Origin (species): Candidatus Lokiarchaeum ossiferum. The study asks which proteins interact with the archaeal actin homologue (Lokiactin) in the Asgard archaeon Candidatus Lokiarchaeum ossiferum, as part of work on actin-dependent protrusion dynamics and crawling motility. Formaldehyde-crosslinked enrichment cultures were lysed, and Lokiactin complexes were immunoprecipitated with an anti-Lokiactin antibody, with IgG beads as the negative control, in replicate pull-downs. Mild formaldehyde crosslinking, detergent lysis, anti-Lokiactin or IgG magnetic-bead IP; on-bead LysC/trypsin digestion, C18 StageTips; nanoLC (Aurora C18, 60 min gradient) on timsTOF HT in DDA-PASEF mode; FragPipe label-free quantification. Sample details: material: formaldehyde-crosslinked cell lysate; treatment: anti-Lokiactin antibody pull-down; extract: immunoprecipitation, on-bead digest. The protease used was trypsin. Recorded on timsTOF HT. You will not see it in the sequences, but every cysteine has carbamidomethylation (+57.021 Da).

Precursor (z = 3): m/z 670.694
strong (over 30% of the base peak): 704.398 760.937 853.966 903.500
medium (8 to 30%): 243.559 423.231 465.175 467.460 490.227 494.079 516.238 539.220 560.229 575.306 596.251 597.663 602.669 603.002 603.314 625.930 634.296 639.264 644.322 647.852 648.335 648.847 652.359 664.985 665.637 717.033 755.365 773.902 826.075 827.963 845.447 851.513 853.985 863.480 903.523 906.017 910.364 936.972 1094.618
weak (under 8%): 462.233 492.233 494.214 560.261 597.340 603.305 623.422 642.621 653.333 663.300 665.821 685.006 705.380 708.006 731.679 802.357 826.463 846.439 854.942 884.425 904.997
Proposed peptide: GFVGEILSNNQPMLHIIK [probable]
Mods: none; Molecular formula: C91H148N24O25S; Calculated mass: 2009.0768 Da; Share of listed intensity explained: 42%; Protein: Butyrate:acetyl-CoA coenzyme A-transferase (NEF87_002049, A0ABY6HTJ0); Residues the ladder does not order: G1-F2, G4-E5, S8-Q11, P12-M13, L14-K18
Identified fragments: 623.42 y5+; 851.51 y7+; 647.85 y11++; 704.40 y12++; 760.94 y13++; 853.97 y15++; 903.50 y16++; 602.67 y16+++; 490.23 b5+; 603.31 b6+; 845.45 y15-NH3++; 462.23 a5+; 603.00 y16+++ 13C